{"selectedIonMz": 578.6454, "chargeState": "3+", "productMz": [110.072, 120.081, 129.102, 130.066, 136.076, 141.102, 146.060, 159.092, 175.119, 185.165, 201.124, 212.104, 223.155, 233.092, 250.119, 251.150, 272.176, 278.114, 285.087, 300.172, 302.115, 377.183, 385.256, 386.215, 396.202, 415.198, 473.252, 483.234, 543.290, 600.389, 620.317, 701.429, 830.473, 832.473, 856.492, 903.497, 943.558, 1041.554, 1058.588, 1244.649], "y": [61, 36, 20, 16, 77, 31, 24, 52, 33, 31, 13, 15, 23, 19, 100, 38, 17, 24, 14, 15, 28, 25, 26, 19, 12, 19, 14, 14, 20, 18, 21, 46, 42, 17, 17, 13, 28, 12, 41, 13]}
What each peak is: 175.119: y1 +R, 385.256: y3 +PL, 600.389: y5 +SK, 701.429: y6 +T, 830.473: y7 +E, 943.558: y8 +I, 1058.588: y9 +D, 278.114: b2 +NY, 377.183: b3 +V, 1041.554: y9-NH3, 250.119: a2, 272.176: int IW-CO, 300.172: int IW, 302.115: int WD, 415.198: int IWD, 136.076: imm. Y, 159.092: imm. W
Top hit: NYVIWDIETSKPLR
Assignment confidence: 99%
Modifications: none
Elemental formula: C80H124N20O23
Precursor error: -0.3 ppm
Share of listed intensity explained: 55%
Bond coverage: 9 of 13
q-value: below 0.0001
Source protein: Eukaryotic translation initiation factor 3 subunit B (prt-1, Q7S464)
Residues: 278-291
Observed mass: 1732.914 Da
Stretches of unproven order: N1-Y2, I4-W5, S10-K11, P12-L13

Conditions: Species of origin: Neurospora crassa. Experimental condition: strain: FGSC 2489; genotype: wild type; medium: Vogel's salts, pre-grown on 2% sucrose; treatment: D-galacturonic acid + L-rhamnose; dose: 1 mM each; time: 2 minute. Peptides were generated by digestion with trypsin. The instrument used was Q Exactive.